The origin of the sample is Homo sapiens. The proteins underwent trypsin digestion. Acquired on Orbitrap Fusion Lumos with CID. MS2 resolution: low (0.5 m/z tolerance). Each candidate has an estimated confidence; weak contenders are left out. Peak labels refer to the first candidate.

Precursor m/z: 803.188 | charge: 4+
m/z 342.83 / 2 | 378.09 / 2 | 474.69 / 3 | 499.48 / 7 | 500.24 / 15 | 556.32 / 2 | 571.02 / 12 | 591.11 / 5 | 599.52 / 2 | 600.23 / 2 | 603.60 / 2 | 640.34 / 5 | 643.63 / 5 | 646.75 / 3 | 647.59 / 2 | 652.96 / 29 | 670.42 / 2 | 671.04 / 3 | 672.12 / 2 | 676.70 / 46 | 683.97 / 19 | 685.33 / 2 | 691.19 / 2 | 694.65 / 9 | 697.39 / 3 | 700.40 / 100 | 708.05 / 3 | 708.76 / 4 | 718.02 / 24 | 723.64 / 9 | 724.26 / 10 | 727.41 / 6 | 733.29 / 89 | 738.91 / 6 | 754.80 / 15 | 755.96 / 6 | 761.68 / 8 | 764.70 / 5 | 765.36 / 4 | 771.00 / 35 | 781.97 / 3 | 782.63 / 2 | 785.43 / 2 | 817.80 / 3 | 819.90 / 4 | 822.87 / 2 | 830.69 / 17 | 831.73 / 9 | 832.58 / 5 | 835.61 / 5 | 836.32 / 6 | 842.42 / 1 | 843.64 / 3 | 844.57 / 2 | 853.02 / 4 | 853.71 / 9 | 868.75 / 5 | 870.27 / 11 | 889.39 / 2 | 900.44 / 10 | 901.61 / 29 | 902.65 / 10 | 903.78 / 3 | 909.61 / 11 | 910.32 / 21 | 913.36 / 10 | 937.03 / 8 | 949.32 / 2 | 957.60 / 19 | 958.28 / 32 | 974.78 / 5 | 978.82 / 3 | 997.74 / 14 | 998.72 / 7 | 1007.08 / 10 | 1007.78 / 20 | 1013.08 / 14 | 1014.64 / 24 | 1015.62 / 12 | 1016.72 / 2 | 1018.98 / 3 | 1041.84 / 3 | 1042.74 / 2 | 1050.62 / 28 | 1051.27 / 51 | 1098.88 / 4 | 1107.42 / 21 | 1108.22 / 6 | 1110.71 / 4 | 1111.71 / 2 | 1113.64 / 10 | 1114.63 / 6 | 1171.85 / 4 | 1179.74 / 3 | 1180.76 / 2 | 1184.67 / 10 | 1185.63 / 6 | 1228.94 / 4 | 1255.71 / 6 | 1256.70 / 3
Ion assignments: -
Plausible peptides: unknown